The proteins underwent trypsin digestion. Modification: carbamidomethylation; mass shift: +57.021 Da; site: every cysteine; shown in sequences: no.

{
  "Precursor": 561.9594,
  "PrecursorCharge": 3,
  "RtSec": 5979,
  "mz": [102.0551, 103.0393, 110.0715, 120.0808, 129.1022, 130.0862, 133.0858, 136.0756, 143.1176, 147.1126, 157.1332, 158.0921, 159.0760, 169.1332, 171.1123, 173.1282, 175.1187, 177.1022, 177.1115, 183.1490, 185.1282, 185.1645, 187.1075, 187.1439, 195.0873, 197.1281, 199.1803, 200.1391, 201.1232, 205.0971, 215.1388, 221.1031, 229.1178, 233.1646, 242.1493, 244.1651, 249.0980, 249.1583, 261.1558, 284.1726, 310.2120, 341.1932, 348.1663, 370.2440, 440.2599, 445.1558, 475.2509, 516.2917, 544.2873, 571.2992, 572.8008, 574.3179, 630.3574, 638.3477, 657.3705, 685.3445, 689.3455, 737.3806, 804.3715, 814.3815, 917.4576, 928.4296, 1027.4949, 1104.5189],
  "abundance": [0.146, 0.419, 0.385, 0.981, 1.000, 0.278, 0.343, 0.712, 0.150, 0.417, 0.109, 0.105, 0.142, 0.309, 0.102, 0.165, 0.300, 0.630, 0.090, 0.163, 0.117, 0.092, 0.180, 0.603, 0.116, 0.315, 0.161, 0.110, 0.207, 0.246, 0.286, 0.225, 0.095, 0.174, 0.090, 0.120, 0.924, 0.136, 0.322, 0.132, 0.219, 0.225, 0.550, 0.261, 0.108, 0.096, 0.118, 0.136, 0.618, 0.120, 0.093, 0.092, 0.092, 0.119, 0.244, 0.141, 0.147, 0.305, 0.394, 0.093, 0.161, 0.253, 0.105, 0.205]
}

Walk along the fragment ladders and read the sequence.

A neutral mass of 1682.856 Da follows from the precursor at m/z 561.9594 with charge 3+.

y ions, from the C-terminus, starting at water plus a proton (19.018):
y1 147.1126: +128.0948 = K
y2 284.1726: +137.0600 = H
y3 341.1932: +57.0206 = G
y4 440.2599: +99.0667 = V
y5 571.2992: +131.0393 = M
y6 685.3445: +114.0453 = N
y7 814.3815: +129.0370 = E
y8 928.4296: +114.0481 = N
y9 1027.4949: +99.0653 = V
From the final y ion to the full peptide (MH+): 656.37 = a gap, left open

b series, read from the N-terminus, beginning at a proton (1.007):
b2 249.0980: +248.0907 = a gap that fits M(+15.99) + T (order open)
b3 348.1663: +99.0683 = V
b5 544.2873: +196.1210 = a gap that fits P + V (order open)
b6 657.3705: +113.0832 = L/I

From these steps alone: [248.0907]V[196.1210]LVNENMVGHK. Any L could be I.

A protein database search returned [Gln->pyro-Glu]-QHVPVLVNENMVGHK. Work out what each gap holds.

The gap of 248.0907 is [Gln->pyro-Glu]-QH, calculated 248.091.
The gap of 196.1210 is PV, calculated 196.121.
The peptide's calculated mass is 1682.856 Da.

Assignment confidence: confident
Labelled peaks:
imm(E) 102.0551
imm(H) 110.0715
y1-H2O 129.1022
y1-NH3 130.0862
y1 147.1126
a2 221.1031
b2 249.0980
y2 284.1726
internal PVL 310.2120
y3 341.1932
b3 348.1663
y4 440.2599
a5 516.2917
b5 544.2873
y5 571.2992
b6 657.3705
y6 685.3445
y7 814.3815
y8 928.4296
y9 1027.4949